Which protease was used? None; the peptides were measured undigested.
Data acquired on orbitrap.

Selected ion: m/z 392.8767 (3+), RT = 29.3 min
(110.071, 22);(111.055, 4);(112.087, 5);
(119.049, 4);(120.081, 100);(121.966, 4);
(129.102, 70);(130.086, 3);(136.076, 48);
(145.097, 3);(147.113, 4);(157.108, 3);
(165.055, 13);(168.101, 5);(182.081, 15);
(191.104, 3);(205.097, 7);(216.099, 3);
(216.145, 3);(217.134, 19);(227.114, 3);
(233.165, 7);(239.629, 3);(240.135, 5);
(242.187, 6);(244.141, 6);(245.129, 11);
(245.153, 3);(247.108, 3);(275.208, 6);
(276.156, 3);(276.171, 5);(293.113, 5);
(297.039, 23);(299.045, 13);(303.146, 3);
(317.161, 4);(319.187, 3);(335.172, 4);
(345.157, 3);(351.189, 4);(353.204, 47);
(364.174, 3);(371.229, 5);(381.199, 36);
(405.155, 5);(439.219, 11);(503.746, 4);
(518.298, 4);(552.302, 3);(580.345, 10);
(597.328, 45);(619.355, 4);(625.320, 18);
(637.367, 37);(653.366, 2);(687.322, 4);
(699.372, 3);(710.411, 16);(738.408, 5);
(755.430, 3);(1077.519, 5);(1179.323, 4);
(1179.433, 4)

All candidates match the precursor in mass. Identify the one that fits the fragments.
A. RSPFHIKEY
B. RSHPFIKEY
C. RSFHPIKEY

Candidate B. A count of matched b and y ions gives 6 for A, 10 for B and 6 for C.

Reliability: 99%
Annotation: 110.071 = H immonium; 112.087 = R-NH3 immonium; 120.081 = F immonium; 136.076 = Y immonium; 182.081 = y1; 191.104 = b3^2+; 216.145 = a2; 217.134 = internal-PF-CO; 227.114 = b2-NH3; 239.629 = b4^2+; 242.187 = internal-IK; 244.141 = b2; 245.129 = internal-PF; 293.113 = y2-H2O; 353.204 = a3; 364.174 = b3-NH3; 371.229 = internal-IKE; 381.199 = b3; 439.219 = y3; 518.298 = internal-FIKE; 552.302 = y4; 597.328 = a5; 625.320 = b5; 699.372 = y5; 710.411 = a6; 738.408 = b6